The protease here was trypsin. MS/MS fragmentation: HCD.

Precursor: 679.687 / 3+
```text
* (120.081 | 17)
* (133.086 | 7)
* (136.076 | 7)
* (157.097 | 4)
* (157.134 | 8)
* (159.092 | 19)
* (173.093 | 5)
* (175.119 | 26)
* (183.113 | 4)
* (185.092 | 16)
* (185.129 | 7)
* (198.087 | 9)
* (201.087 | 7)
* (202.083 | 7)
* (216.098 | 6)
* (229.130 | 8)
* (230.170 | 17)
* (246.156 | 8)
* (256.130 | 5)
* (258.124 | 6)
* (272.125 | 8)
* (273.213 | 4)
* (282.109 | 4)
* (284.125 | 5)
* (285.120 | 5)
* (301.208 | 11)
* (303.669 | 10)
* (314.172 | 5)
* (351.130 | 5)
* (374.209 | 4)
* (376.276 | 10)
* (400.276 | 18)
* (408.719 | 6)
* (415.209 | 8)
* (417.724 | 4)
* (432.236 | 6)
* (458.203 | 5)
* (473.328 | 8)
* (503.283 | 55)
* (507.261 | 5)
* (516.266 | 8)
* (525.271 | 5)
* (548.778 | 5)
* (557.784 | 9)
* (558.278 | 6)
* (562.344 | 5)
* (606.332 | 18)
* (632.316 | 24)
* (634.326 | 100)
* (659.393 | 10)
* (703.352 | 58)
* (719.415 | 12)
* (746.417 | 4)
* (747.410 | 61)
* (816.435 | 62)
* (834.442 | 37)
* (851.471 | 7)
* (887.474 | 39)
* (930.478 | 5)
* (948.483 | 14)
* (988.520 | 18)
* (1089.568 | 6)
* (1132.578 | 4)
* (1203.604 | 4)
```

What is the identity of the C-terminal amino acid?
Arginine, symbol R.

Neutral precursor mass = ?
With 1.00728 as the proton mass, (m/z − 1.00728) × 3 = 2036.039 Da.

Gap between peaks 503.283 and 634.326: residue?
The gap comes to 131.043. The residue that fits is methionine (M), residue mass 131.040.

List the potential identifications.
1. (+229.16)-AVCMLSNTTAIAEAWAR	99%

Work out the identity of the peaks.
175.119 -> y(1) | 246.156 -> y(2) | 432.236 -> y(3) | 632.316 -> y(5) | 703.352 -> y(6) | 816.435 -> y(7) | 408.719 -> y(7)^2 | 887.474 -> y(8) | 988.520 -> y(9) | 1089.568 -> y(10) | 1203.604 -> y(11) | 301.208 -> b(1) | 400.276 -> b(2) | 503.283 -> b(3) | 634.326 -> b(4) | 747.410 -> b(5) | 834.442 -> b(6) | 948.483 -> b(7) | 229.130 -> y(2)-NH3 | 415.209 -> y(3)-NH3 | 930.478 -> b(7)-H2O | 1132.578 -> b(9)-H2O | 273.213 -> a(1) | 606.332 -> a(4) | 719.415 -> a(5) | 157.134 -> int. AI-CO | 173.093 -> int. TA | 185.129 -> int. AI | 198.087 -> int. NT-H2O | 201.087 -> int. AE | 202.083 -> int. SN | 216.098 -> int. NT | 258.124 -> int. AW | 272.125 -> int. AEA | 314.172 -> int. IAE | 458.203 -> int. AEAW | 159.092 -> Imm-W | 230.170 -> cleaved tag

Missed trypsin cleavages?
Missed sites: 0.

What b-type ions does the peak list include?
b1, b2, b3, b4, b5, b6 and b7.